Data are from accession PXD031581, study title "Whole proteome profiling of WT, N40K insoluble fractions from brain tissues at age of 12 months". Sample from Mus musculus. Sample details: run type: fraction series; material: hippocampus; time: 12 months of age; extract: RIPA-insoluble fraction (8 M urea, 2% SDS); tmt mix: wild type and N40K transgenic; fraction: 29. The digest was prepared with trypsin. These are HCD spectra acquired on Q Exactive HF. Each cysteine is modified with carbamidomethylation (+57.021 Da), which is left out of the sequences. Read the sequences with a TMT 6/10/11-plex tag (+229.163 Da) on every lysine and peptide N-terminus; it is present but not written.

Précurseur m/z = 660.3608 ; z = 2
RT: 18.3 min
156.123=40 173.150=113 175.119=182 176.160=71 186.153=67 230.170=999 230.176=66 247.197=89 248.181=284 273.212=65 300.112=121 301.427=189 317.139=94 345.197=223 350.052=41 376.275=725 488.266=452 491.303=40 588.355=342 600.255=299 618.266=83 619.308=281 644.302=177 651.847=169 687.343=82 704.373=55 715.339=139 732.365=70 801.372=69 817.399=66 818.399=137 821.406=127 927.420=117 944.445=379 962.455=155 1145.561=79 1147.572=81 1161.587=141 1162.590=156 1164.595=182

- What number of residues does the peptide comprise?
  A total of 7 residues.

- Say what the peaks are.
  - y1+ +K, 376.275
- y2+ +D, 491.303
- y3+ +P, 588.355
- y6++ +CRA, 488.266
- b1+ +D, 345.197
- b4+ +CRA, 732.365
- b6+ +PD, 944.445
- b3-NH3+, 644.302
- b4-NH3+, 715.339
- b6-NH3+, 927.420
- a4+, 704.373
- p-NH3++, 651.847
- tag ion, 230.170

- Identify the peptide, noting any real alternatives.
  DCRAPDK
How sure: 90%

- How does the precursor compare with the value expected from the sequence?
  Computed m/z 660.3607, giving +0.1 ppm error.

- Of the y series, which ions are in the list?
  y1, y2, y3 and y6.

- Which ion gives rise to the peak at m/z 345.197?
  The ion at m/z 345.197 is b1+, corresponding to the first residue (D), charge 1+.